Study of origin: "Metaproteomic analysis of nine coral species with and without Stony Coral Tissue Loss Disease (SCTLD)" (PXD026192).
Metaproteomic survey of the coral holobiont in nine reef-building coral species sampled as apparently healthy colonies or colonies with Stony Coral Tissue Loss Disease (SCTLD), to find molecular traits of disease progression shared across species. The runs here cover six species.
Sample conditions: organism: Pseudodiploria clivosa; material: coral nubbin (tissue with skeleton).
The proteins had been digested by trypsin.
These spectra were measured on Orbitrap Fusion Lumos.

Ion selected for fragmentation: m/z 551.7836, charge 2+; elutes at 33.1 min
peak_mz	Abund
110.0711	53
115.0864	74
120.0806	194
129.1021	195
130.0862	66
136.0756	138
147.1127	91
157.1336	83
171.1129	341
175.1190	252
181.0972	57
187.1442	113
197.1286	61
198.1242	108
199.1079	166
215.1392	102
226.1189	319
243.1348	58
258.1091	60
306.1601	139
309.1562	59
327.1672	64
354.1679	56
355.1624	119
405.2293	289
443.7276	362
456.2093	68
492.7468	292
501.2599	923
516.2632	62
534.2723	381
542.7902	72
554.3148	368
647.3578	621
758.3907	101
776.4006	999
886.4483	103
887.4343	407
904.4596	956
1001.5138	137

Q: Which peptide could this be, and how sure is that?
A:
1. TPQELMVER (prob. 0.99)

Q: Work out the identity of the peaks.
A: [(175.1190, "y1"), (534.2723, "y4"), (647.3578, "y5"), (776.4006, "y6"), (904.4596, "y7"), (1001.5138, "y8"), (501.2599, "y8^2"), (199.1079, "b2"), (327.1672, "b3"), (456.2093, "b4"), (516.2632, "y4-H2O"), (758.3907, "y6-H2O"), (886.4483, "y7-H2O"), (887.4343, "y7-NH3"), (443.7276, "y7-H2O^2"), (492.7468, "y8-NH3^2"), (181.0972, "b2-H2O"), (309.1562, "b3-H2O"), (171.1129, "a2"), (198.1242, "internal PQ-CO"), (215.1392, "internal EL-CO"), (226.1189, "internal PQ"), (243.1348, "internal EL"), (258.1091, "internal QE"), (355.1624, "internal PQE")]

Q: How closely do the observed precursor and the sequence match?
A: We calculate m/z 551.7817, so the error is +3.4 ppm.

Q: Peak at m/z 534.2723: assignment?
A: You are looking at y4 at m/z 534.2723, which corresponds to the last 4 residues (MVER), charge 1+.